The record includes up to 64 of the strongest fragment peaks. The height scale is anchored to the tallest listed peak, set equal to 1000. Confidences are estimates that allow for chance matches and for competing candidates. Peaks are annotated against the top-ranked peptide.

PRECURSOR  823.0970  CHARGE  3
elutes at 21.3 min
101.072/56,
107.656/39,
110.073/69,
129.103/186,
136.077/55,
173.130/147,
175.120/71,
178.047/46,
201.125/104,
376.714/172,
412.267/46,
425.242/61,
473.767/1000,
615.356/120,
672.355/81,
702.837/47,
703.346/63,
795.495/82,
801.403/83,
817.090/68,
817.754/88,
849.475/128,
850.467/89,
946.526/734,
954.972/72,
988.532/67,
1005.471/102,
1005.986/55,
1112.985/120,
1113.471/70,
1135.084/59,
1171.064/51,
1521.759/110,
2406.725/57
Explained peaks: 175.12 -> y1 +R, 615.36 -> y6, 376.71 -> y7²⁺ +H, 849.48 -> y8 +P, 425.24 -> y8²⁺, 946.53 -> y9 +P, 473.77 -> y9²⁺, 201.13 -> b2 +SL, 672.36 -> b6, 801.40 -> b7 +E, 1521.76 -> b13, 702.84 -> b12-H2O²⁺, 173.13 -> a2, 817.09 -> prec-H2O³⁺, 101.07 -> imm(Q), 110.07 -> imm(H), 136.08 -> imm(Y)
Proposed sequence: SLDDKIEKDYQSVPPHGGNLVR
Conf.: probable, 90%
Mods: none; Monoisotopic mass: 2466.2503 Da; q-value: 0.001; Neutral mass: 2466.269 Da

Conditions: The sample was taken from Desulfofundulus sp. TPOSR. The sample: strain: TPOSR (DSM 110707); genome: GCF_011393055.1; material: cells; treatment: methanol (20 mM) as electron donor; time: mid-exponential phase. The proteins underwent trypsin digestion. Which instrument and fragmentation? Orbitrap Exploris 480 and HCD.